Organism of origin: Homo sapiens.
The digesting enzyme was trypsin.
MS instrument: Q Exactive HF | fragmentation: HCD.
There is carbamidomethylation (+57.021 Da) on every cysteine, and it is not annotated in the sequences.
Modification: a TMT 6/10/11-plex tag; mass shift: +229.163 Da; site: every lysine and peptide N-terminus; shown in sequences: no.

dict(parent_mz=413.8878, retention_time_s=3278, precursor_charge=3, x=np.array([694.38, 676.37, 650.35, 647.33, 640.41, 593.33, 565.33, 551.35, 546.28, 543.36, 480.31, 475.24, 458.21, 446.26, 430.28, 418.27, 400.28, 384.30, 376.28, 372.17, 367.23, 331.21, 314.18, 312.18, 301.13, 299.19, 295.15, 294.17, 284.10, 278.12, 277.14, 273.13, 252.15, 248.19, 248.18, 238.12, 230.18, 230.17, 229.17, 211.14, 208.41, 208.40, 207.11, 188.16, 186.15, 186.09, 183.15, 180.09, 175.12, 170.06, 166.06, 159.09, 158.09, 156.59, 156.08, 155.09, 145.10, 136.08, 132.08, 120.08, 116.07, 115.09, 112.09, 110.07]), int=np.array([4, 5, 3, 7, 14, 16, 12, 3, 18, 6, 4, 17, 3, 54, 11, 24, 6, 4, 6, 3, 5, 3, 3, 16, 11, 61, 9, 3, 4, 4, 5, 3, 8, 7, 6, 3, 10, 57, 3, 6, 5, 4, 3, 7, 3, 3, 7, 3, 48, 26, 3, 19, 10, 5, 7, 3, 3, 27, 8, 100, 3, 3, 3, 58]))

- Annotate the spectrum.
  y1 at 175.12, y2 at 312.18, y2^2+ at 156.59, y3 at 475.24, y3^2+ at 238.12, y4 at 546.28, y5 at 647.33, b1 at 299.19, b2 at 446.26, b3 at 593.33, b4 at 694.38, y1-NH3 at 158.09, y2-H2O at 294.17, y2-NH3 at 295.15, y3-NH3 at 458.21, b4-H2O at 676.37, a2 at 418.27, a3 at 565.33, int YH-CO at 273.13, int YH at 301.13, int AYH at 372.17, immonium H at 110.07, immonium R-NH3 at 112.09, immonium F at 120.08, immonium Y at 136.08, cleaved tag at 230.17

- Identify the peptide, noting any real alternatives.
  S(-18.01)FFTAYHR
Chance of being right: 90%

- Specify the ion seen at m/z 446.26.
  For m/z 446.26, the assignment is b2: the first 2 residues (SF), charge 1+.

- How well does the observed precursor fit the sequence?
  The calculated m/z comes out at 413.8873, for an error of +1.3 ppm.

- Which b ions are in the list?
  b1, b2, b3 and b4.

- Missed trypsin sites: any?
  No missed cleavages.